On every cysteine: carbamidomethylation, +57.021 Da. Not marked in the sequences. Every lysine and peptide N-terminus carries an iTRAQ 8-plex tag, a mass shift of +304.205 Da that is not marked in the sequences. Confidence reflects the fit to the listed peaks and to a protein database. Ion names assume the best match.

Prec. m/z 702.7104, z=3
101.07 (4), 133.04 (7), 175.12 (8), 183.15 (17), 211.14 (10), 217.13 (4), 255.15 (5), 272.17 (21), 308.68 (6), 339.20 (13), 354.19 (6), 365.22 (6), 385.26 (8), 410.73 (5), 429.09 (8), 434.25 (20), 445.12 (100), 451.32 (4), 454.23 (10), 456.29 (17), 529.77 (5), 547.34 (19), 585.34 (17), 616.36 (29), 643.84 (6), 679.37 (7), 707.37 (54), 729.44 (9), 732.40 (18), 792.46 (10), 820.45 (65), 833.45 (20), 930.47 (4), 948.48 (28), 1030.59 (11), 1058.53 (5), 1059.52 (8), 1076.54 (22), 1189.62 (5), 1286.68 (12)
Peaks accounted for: 820.45 = b(4), 707.37 = b(3), 948.48 = y(8), 1076.54 = y(9), 272.17 = y(2), 434.25 = b(1), 833.45 = y(7), 547.34 = b(2), 732.40 = y(6), 585.34 = y(5), 456.29 = y(4), 183.15 = LP-CO internal, 339.20 = PLQ internal, 1286.68 = y(11), 1030.59 = b(6), 792.46 = a(4), 211.14 = LP internal, 454.23 = PLQD internal, 1059.52 = y(9)-NH3, 175.12 = y(1), 385.26 = y(3), 679.37 = a(3), 133.04 = imm. C(cam), 643.84 = y(11)++, 255.15 = y(2)-NH3, 529.77 = y(9)-H2O++, 1058.53 = y(9)-H2O, 1189.62 = y(10), 101.07 = imm. Q, 930.47 = y(8)-H2O
Proposed peptide: ELCLPLQDTFEALPR
Match confidence: 0.99
PTMs: only the fixed ones
Theoretical neutral mass: 2105.1134 Da
Error: -1.9 ppm
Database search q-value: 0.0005
From protein: Consortin, connexin sorting protein (Cnst, A0A8I5ZKG8)
Location: 518-532
Precursor neutral mass: 2105.109 Da
Residues the ladder does not order: none

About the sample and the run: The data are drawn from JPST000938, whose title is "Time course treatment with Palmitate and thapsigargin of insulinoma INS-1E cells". organism=Rattus rattus. Recorded for this sample: material: INS-1E insulinoma cells; strain: INS-1E. Proteins were cut into peptides with trypsin. These are HCD spectra acquired on LTQ Orbitrap Velos.